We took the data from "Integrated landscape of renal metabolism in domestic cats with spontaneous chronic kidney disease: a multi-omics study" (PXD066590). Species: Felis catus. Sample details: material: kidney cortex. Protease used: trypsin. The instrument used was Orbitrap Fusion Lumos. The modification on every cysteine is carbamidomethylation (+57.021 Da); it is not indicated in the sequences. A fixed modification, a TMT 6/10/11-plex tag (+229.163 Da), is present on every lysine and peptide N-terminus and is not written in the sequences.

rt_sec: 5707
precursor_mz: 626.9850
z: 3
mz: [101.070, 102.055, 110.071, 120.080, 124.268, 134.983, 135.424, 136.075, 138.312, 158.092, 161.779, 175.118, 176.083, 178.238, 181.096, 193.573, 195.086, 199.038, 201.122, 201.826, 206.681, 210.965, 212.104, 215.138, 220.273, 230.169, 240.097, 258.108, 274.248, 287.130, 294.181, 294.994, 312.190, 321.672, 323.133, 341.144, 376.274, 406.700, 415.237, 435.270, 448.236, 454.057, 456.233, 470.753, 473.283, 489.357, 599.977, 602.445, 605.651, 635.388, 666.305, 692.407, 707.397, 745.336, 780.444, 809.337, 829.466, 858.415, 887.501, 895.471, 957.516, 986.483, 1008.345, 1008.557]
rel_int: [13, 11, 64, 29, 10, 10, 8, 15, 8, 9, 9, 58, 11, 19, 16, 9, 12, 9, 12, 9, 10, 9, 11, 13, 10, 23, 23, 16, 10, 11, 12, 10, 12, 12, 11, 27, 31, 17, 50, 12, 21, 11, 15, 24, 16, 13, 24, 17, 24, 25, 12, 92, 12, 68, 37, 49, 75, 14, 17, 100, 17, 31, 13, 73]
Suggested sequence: GEM(ox)MDLQHGSLFLR 60%; or GEMM(ox)DLQHGSLFLR 40%
Observed mass: 1877.933 Da
Peak labels, taking the likeliest candidate: 101.070 is imm Q, 102.055 is imm E, 110.071 is imm H, 120.080 is imm F, 158.092 is y1-NH3, 175.118 is y1, 230.169 is cleaved tag, 415.237 is y7++, 435.270 is y3, 470.753 is y8-NH3++, 605.651 is prec-CH4SO+++, 635.388 is y5, 666.305 is b10++, 692.407 is y6, 745.336 is b5-CH4SO, 809.337 is b5, 829.466 is y7, 858.415 is b6-CH4SO, 957.516 is y8, 986.483 is b7-CH4SO